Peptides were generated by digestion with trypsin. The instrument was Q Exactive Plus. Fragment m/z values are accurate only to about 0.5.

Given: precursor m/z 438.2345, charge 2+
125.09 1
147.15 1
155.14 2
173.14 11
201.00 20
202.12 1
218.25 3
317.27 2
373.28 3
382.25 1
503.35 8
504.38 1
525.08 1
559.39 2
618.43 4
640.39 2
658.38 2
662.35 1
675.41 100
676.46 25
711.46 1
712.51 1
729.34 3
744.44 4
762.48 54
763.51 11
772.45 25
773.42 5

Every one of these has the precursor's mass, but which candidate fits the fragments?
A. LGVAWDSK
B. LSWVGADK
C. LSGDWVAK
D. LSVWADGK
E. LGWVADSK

C, that is, LSGDWVAK. b and y ions that find a matching peak: 3 for A, 5 for B, 12 for C, 5 for D and 3 for E.

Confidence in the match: 99%
Marked peaks: 147.15 = y1 | 173.14 = a2 | 201.00 = b2 | 218.25 = y2 | 317.27 = y3 | 373.28 = b4 | 503.35 = y4 | 504.38 = y4 M+1 | 618.43 = y5 | 640.39 = b6-H2O | 675.41 = y6 | 676.46 = y6 M+1 | 729.34 = b7 | 744.44 = y7-H2O | 762.48 = y7 | 763.51 = y7 M+1